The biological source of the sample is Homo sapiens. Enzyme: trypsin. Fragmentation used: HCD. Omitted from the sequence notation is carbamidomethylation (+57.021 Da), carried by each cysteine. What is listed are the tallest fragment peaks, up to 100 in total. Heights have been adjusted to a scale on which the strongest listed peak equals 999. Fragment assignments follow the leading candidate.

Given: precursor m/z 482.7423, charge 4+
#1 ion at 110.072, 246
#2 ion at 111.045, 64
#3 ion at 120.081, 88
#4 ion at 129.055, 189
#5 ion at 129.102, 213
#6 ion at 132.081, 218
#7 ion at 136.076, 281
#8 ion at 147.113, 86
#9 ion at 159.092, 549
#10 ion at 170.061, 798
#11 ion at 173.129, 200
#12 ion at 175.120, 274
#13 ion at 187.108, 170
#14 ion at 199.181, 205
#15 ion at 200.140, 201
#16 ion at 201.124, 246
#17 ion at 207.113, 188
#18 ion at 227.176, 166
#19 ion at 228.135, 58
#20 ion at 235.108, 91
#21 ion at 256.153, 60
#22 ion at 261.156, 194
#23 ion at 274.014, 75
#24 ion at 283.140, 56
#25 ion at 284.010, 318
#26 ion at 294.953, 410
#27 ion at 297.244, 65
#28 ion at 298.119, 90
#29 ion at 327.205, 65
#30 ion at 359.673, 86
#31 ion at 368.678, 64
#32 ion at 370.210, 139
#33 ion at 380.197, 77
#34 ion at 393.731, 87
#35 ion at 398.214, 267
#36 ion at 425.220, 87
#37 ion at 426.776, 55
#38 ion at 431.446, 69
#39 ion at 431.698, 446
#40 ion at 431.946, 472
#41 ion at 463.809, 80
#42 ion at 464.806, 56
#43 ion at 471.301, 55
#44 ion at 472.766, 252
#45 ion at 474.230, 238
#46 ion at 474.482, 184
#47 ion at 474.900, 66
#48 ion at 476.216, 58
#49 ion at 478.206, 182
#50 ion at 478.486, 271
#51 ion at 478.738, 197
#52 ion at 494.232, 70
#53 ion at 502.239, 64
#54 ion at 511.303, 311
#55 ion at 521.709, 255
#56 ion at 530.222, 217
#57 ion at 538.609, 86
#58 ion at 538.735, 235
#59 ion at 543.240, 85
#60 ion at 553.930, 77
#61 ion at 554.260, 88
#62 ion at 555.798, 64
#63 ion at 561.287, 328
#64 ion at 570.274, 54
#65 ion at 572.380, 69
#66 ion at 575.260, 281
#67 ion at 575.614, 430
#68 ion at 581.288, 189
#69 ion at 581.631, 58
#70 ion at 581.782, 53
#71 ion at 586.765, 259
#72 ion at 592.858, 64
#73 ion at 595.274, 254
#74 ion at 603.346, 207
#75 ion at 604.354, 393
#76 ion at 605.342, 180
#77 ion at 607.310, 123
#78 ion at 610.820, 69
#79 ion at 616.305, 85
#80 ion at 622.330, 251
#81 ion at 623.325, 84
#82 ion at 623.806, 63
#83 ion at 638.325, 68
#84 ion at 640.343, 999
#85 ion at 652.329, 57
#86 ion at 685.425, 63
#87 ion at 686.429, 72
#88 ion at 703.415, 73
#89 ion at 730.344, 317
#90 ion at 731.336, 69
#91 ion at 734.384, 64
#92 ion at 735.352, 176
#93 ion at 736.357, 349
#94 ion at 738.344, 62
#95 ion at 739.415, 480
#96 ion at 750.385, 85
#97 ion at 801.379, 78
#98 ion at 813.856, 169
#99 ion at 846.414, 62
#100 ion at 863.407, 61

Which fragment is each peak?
{"147.11": "y1 +K", "261.16": "y2 +N", "398.21": "y3 +H", "511.30": "y4 +L", "256.15": "y4²⁺", "640.34": "y5 +E", "739.42": "y6 +V", "370.21": "y6²⁺", "750.39": "y12²⁺", "538.61": "y13³⁺ +N", "581.29": "y14³⁺ +Q", "538.74": "b8²⁺", "595.27": "b9²⁺ +L", "129.10": "y1-H2O", "622.33": "y5-H2O", "623.33": "y5-NH3", "298.12": "b2-NH3", "530.22": "b8-NH3²⁺", "586.77": "b9-NH3²⁺", "478.49": "prec-NH3⁴⁺", "327.21": "internal NLV", "380.20": "internal ELH", "110.07": "imm. H", "159.09": "imm. W", "478.74": "prec-NH3⁴⁺ iso1"}

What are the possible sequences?
WQNRTM[Oxidation]ENLVELHNK
Certainty: 0.99

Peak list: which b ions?
b8 and b9.

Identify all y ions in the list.
y1, y2, y3, y4, y5, y6, y12, y13 and y14.

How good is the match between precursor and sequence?
Error +1.6 ppm vs. calculated m/z 482.7415.